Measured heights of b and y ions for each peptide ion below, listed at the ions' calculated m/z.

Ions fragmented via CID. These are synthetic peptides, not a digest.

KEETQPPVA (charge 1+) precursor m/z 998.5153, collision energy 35
286.1761,38 <y3>
383.2289,999 <y4>
387.1874,31 <b3>
488.2351,35 <b4>
511.2875,9 <y5>
612.3351,37 <y6>
616.2937,586 <b5>
713.3464,93 <b6>
741.3777,30 <y7>
870.4203,9 <y8>
909.4677,104 <b8>

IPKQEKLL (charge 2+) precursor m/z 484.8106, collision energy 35
211.1441,31 <b2>
234.1525,1 <b4^2>
245.1860,58 <y2>
298.6738,2 <b5^2>
315.6947,2 <y5^2>
339.2391,26 <b3>
362.7213,203 <b6^2>
373.2809,18 <y3>
379.7422,327 <y6^2>
419.2633,616 <b7^2>
428.2686,999 <y7^2>
467.2976,49 <b4>
502.3235,19 <y4>
596.3402,30 <b5>
630.3821,65 <y5>
724.4352,132 <b6>
758.4771,82 <y6>
837.5193,37 <b7>
855.5298,92 <y7>

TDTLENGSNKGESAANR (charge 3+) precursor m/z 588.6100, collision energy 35
175.1190,4 <y1>
180.6031,1 <y3^2>
216.1217,4 <y4^2>
217.0819,89 <b2>
259.6377,16 <y5^2>
289.1619,20 <y2>
318.1296,56 <b3>
324.1590,5 <y6^2>
352.6697,5 <y7^2>
360.1990,136 <y3>
416.7172,23 <y8^2>
431.2137,155 <b4>
431.2361,155 <y4>
473.7387,38 <y9^2>
517.2547,75 <y10^2>
518.2681,311 <y5>
530.7489,17 <b10^2>
545.7654,139 <y11^2>
559.2596,41 <b11^2>
560.2562,86 <b5>
602.7869,237 <y12^2>
623.7809,224 <b12^2>
647.3107,56 <y6>
667.2969,796 <b13^2>
667.3082,796 <y13^2>
674.2991,28 <b6>
702.8155,68 <b14^2>
704.3322,155 <y7>
723.8502,390 <y14^2>
731.3206,11 <b7>
738.3340,19 <b15^2>
774.3741,999 <y15^2>
795.3555,8 <b16^2>
818.3527,8 <b8>
831.8875,57 <y16^2>
832.4272,57 <y8>
932.3956,9 <b9>
946.4701,2 <y9>
1033.5021,1 <y10>
1060.4906,7 <b10>
1090.5236,1 <y11>
1117.5120,9 <b11>
1246.5546,9 <b12>
1333.5867,1 <b13>
1333.6091,1 <y13>

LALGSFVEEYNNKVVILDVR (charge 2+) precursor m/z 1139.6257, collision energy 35
355.2340,23 <b4>
389.2143,161 <y3>
442.2660,24 <b5>
502.2984,344 <y4>
585.3537,70 <y10^2>
589.3344,69 <b6>
615.3824,824 <y5>
688.4028,128 <b7>
714.4509,999 <y6>
731.4066,74 <y12^2>
733.3698,46 <b13^2>
813.5193,666 <y7>
817.4454,92 <b8>
832.4381,77 <b15^2>
845.4622,163 <y14^2>
888.9802,42 <b16^2>
918.9963,195 <y15^2>
941.6143,302 <y8>
945.5222,87 <b17^2>
946.4880,227 <b9>
962.5124,267 <y16^2>
991.0231,657 <y17^2>
1052.5698,22 <b19^2>
1055.6571,447 <y9>
1083.0837,280 <y19^2>
1109.5514,311 <b10>
1169.7001,601 <y10>
1223.5942,59 <b11>
1332.7634,941 <y11>
1337.6372,83 <b12>
1461.8060,951 <y12>
1465.7322,153 <b13>
1564.8005,459 <b14>
1590.8486,820 <y13>
1663.8690,411 <b15>
1689.9170,242 <y14>
1776.9530,350 <b16>
1836.9855,73 <y15>
1890.0371,136 <b17>
1924.0175,18 <y16>
1981.0389,24 <y17>